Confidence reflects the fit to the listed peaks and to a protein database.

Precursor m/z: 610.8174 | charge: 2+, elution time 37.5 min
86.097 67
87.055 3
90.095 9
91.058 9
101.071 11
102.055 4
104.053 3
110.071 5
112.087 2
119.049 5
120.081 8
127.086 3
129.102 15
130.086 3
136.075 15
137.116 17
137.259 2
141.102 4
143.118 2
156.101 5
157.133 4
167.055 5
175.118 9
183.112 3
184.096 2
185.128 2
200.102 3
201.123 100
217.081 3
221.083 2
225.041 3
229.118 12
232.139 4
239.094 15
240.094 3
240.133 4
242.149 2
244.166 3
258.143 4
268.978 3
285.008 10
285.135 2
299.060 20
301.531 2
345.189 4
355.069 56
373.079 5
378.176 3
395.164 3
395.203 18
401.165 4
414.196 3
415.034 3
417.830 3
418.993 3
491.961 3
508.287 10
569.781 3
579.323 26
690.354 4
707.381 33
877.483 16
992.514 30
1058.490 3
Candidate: DIDGIQAIYGR (prob. 0.99)
Modified residues: none; Mass error: +0.4 ppm; Bonds covered: 9 of 10; From protein: Interstitial collagenase (MMP1, P03956); Position in protein: 252-262; Taxon: Homo sapiens; Measured neutral mass: 1219.620 Da; Order not shown by the fragments: D1-I2
Matched peaks:
y1: 175.118
y2: 232.139
y3: 395.203
y4: 508.287
y5: 579.323
y6: 707.381
y8: 877.483
y9: 992.514
b2: 229.118
b4: 401.165
y3-NH3: 378.176
y6-NH3: 690.354
a2: 201.123
int AI-CO: 157.133
int AI: 185.128
int QA: 200.102
int IQ: 242.149
int DGIQ: 414.196
imm. L/I: 86.097
imm. Q: 101.071
imm. R-NH3: 112.087
imm. Y: 136.075

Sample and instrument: Sample origin: Homo sapiens. Experimental condition: strain: MDA-MB-231; material: conditioned medium (secretome); method: SILAC, Q Exactive. How were the ions fragmented? By HCD.